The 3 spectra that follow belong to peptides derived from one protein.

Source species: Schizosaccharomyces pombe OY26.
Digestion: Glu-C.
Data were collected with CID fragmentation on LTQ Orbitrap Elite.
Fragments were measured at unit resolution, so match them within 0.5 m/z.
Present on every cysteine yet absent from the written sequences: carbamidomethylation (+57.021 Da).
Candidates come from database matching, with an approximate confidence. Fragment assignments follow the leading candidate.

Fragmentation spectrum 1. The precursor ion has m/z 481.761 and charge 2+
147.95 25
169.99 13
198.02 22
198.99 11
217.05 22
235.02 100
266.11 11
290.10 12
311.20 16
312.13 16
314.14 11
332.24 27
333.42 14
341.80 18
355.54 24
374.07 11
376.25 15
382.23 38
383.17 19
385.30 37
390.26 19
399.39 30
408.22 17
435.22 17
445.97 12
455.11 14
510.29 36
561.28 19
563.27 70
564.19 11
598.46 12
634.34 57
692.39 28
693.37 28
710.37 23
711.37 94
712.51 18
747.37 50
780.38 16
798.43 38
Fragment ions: 147.95 y1; 198.02 b2-H2O; 217.05 y2-H2O; 235.02 y2; 311.20 b3-H2O; 312.13 b3-NH3; 382.23 b4-H2O; 435.22 y4; 510.29 b5-H2O; 563.27 y5; 564.19 y5 isotope; 634.34 y6; 710.37 b7-H2O; 711.37 b7-NH3; 712.51 b7-NH3 isotope; 747.37 y7; 798.43 b8-NH3
Matches:
1. QSLAKSISE (confident)

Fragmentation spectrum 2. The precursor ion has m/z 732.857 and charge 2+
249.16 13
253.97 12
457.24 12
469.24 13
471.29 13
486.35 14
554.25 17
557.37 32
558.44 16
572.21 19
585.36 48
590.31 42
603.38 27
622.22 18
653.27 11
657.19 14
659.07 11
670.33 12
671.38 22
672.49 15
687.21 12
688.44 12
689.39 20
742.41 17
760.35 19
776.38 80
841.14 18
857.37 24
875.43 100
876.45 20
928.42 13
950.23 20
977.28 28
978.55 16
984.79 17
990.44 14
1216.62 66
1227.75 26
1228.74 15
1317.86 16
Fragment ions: 249.16 y2; 457.24 y4-H2O; 572.21 b6-H2O or y5-H2O; 590.31 y5 or b6; 671.38 b7-H2O; 689.39 b7; 742.41 b8-H2O; 760.35 b8; 776.38 y7; 857.37 b9-H2O; 875.43 y8; 876.45 y8 isotope; 990.44 b10; 1216.62 b12
Matches:
1. STSTNVVADDLITE (confident)

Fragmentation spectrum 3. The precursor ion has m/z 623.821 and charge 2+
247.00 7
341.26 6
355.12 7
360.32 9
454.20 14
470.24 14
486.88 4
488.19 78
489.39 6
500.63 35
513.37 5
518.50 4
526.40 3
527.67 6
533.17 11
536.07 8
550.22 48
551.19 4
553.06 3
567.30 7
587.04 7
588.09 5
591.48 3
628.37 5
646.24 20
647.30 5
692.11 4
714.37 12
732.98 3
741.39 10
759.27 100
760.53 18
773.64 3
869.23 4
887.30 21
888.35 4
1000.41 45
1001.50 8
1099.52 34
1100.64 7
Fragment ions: 360.32 y3; 470.24 y4-H2O; 488.19 y4; 489.39 y4 isotope; 533.17 b5; 646.24 b6; 647.30 b6 isotope; 714.37 y6; 741.39 b7-H2O; 759.27 b7; 887.30 b8; 888.35 b8 isotope; 1000.41 y9 or b9; 1099.52 b10; 1100.64 b10 isotope
Matches:
1. MDSAQLIQLVE (fairly confident)

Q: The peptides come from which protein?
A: Eukaryotic translation initiation factor 3 subunit E (int6, O94513).

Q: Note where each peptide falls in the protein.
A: MDSAQLIQLVE (382-392), STSTNVVADDLITE (418-431), QSLAKSISE (487-495).

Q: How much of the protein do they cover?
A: The coverage comes to 34 of 501 residues, or 7%.